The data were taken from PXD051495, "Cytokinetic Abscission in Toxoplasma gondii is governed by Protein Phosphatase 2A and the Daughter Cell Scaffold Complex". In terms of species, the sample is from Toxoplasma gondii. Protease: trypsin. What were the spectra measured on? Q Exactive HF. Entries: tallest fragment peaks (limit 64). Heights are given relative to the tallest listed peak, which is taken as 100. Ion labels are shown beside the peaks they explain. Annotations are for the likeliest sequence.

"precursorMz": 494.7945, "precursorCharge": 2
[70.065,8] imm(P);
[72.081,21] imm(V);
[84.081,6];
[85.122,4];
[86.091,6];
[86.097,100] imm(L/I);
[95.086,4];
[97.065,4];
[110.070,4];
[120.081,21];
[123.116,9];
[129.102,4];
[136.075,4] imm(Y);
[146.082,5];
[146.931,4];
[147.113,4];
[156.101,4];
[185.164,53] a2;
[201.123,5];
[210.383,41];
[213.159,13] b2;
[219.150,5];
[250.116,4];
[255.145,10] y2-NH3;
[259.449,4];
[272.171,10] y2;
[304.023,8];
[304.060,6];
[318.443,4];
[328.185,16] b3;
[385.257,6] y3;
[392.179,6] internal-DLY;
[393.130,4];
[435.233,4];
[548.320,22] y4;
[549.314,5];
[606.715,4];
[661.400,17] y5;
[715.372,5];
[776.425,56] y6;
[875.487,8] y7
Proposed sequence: IVDLYIPR (prob. 99%)
Calculated mass: 987.5753 Da | Precursor error: -0.9 ppm | Share of listed intensity explained: 66% | Protein: 40S ribosomal protein S21 (RPS21, A0A125YS46) | Precursor neutral mass: 987.574 Da